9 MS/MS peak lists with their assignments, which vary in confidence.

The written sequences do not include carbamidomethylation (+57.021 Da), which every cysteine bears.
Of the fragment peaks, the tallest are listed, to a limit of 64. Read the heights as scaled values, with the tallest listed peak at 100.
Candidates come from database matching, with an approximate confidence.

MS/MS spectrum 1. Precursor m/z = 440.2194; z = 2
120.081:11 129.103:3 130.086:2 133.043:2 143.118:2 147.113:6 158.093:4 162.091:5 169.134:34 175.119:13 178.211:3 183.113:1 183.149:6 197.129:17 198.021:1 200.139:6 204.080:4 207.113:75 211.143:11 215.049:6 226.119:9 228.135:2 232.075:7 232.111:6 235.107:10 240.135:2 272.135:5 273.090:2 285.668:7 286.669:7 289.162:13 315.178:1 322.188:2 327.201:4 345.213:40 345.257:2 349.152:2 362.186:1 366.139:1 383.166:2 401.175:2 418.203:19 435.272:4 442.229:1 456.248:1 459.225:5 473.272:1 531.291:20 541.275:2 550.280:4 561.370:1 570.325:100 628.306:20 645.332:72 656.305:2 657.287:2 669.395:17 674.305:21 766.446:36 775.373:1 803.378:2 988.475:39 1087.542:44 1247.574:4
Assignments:
ion	m/z
y1	175.119
y2	289.162
y3	418.203
y4	531.291
y5	645.332
b2	235.107
b3	349.152
y1-NH3	158.093
y2-NH3	272.135
y3-NH3	401.175
y5-NH3	628.306
y6-NH3	775.373
a2	207.113
Imm-F	120.081
Best hit: SFNIENR, probability 0.85
PTMs: none | Monoisotopic mass: 878.4246 Da | Mass error: -0.4 ppm | Matched intensity: 35% | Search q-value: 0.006 | Precursor neutral mass: 878.424 Da

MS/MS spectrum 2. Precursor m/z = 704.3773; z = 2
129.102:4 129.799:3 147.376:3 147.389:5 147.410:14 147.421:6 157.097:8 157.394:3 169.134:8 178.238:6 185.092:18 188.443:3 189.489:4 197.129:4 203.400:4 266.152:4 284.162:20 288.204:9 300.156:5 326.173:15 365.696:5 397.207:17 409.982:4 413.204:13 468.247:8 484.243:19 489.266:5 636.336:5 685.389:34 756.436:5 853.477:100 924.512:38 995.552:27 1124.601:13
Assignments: no assignments
Best hit: no reliable match
Precursor neutral mass: 1406.740 Da

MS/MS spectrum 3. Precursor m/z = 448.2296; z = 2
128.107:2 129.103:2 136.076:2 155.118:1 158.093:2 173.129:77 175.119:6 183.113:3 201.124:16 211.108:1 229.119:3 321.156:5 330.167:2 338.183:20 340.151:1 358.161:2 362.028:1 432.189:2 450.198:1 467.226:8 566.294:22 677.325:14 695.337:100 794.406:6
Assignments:
ion	m/z
y1	175.119
y2	338.183
y3	467.226
y4	566.294
y5	695.337
y6	794.406
b2	201.124
b3	330.167
y1-NH3	158.093
y2-NH3	321.156
y3-NH3	450.198
y5-H2O	677.325
b2-H2O	183.113
a2	173.129
VE-H2O internal	211.108
VE internal	229.119
EVE-H2O internal	340.151
EVE internal	358.161
Imm-Y	136.076
Best hit: TVEVEYR, probability 0.98
PTMs: none | Monoisotopic mass: 894.4447 Da | Mass error: -0.1 ppm | Matched intensity: 97% | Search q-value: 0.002 | Precursor neutral mass: 894.445 Da

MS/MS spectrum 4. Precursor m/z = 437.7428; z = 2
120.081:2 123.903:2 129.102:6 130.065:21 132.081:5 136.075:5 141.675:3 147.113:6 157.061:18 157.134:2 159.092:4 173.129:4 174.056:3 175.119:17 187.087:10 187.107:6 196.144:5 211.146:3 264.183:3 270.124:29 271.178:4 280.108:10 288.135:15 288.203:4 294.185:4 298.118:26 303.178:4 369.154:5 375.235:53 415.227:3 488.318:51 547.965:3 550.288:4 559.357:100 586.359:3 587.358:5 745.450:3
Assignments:
ion	m/z
y1	175.119
y2	288.203
y3	375.235
y4	488.318
y5	559.357
y2-NH3	271.178
b2-H2O	298.118
b3-H2O	369.154
a2	288.135
Imm-W	159.092
Best hit: EWALSLR, probability 0.98
PTMs: none | Monoisotopic mass: 873.4709 Da | Mass error: +0.2 ppm | Matched intensity: 62% | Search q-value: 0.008 | Precursor neutral mass: 873.471 Da

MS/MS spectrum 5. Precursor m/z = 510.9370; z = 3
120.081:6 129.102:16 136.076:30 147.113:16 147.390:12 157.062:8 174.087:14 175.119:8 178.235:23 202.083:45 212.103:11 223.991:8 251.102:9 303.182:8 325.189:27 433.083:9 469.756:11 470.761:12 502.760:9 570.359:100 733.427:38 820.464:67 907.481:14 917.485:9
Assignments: no assignments
Best hit: unknown
Precursor neutral mass: 1529.789 Da

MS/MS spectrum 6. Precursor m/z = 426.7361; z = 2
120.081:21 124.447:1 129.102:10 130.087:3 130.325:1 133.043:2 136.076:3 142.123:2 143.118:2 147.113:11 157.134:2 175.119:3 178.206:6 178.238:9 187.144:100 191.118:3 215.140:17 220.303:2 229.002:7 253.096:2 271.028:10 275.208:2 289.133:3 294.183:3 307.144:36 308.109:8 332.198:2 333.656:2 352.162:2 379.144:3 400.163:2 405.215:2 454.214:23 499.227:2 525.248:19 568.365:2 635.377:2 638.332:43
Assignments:
ion	m/z
y1	147.113
y2	307.144
y3	454.214
y4	525.248
y5	638.332
b2	215.140
y1-H2O	129.102
y1-NH3	130.087
y2-H2O	289.133
a2	187.144
FC internal	308.109
LAF internal	332.198
AFC internal	379.144
Imm-F	120.081
Imm-C(cam)	133.043
Best hit: TILAFCK, probability 0.85
PTMs: only the fixed ones | Monoisotopic mass: 851.4575 Da | Mass error: +0.2 ppm | Matched intensity: 81% | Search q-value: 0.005 | Precursor neutral mass: 851.458 Da

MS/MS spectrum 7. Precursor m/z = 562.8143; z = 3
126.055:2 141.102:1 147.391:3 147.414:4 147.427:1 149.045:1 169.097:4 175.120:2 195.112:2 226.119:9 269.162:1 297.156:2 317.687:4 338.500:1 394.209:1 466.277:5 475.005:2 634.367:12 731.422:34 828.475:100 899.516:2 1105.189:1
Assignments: no assignments
Best hit: none found
Precursor neutral mass: 1685.421 Da

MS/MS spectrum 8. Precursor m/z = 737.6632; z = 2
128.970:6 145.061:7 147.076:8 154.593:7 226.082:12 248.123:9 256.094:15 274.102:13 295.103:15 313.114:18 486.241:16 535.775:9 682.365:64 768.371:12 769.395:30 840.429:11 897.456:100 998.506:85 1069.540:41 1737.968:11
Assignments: no assignments
Best hit: no confident match
Precursor neutral mass: 1473.312 Da

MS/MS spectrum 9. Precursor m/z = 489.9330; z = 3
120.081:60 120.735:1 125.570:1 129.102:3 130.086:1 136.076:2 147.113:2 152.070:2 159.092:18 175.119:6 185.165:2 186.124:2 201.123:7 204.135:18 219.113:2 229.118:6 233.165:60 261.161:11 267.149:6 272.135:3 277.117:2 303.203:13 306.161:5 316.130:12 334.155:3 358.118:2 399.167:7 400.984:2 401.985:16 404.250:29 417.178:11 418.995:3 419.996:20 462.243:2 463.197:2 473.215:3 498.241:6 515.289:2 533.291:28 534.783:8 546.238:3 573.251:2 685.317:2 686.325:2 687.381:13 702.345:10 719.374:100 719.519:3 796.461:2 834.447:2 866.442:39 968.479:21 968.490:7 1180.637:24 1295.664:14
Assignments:
ion	m/z
y1	147.113
y2	204.135
y5	533.291
y5^2	267.149
b2	261.161
y1-H2O	129.102
y1-NH3	130.086
y2-H2O	186.124
y5-H2O	515.289
a2	233.165
Imm-F	120.081
Imm-Y	136.076
Best hit: LFQPSKYATDLGK, probability 0.55
Precursor neutral mass: 1466.777 Da

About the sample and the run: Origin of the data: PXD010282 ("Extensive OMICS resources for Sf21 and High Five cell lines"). Organisms in this study: Spodoptera frugiperda and Trichoplusia ni. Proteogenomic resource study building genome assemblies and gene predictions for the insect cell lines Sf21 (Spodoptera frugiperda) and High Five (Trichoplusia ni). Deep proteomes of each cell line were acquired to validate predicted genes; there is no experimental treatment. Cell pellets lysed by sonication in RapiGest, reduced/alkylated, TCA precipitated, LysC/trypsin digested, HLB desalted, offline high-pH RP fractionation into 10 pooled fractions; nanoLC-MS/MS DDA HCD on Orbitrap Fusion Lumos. The proteins underwent trypsin digestion. Note that fragments of known charge are reported as if singly charged.